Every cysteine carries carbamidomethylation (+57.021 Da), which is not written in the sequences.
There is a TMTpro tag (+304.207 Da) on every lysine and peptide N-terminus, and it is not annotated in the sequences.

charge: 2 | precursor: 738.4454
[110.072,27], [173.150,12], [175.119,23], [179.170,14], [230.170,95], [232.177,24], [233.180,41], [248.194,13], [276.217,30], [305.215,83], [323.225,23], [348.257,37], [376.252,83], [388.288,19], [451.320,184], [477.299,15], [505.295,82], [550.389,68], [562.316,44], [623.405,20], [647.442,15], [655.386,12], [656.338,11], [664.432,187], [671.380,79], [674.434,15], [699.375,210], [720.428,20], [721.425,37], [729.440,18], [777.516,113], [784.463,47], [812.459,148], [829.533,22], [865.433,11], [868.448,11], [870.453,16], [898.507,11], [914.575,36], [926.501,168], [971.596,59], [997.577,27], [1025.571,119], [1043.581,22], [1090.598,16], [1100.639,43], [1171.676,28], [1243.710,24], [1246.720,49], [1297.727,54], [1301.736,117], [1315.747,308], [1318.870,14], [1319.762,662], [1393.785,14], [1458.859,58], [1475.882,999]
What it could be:
  AEGHINVK	99%
Modifications: only the fixed ones
Monoisotopic mass: 1474.8753 Da
Share of listed intensity explained: 61%
Backbone bonds with an ion: 7 of 7
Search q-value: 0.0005
From protein: Titin (TTN, A0A9F5I8Y1)
Location: 12370-12377
Protein's organism: Python bivittatus
Neutral mass: 1474.876 Da
Order taken from the database: none
Peak labels: 1475.882 [p]; 699.375 [b4]; 664.432 [y3]; 451.320 [y1]; 926.501 [b6]; 812.459 [b5]; 1025.571 [b7]; 777.516 [y4]; 305.215 [whole tag]; 376.252 [b1]; 505.295 [b2]; 671.380 [a4]; 550.389 [y2]; 971.596 [y6]; 784.463 [a5]; 562.316 [b3]; 1100.639 [y7]; 348.257 [a1]; 914.575 [y5]; 997.577 [a7]; 110.072 [imm H]; 729.440 [p-H2O(2+)]; 477.299 [a2]; 898.507 [a6]

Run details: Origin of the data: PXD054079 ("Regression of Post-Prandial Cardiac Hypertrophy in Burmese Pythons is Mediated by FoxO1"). Species sampled: Python bivittatus. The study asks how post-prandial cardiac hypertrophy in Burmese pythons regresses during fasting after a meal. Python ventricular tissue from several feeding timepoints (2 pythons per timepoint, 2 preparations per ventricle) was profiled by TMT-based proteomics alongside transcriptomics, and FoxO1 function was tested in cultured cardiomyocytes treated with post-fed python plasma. Recorded for this sample: material: heart ventricle tissue; mixed: pooled feeding timepoints (TMT multiplex). For digestion, trypsin was used. Acquired on Q Exactive HF-X. These are deconvoluted peaks, so an ion of higher charge, the precursor included, can appear at its 1+ m/z.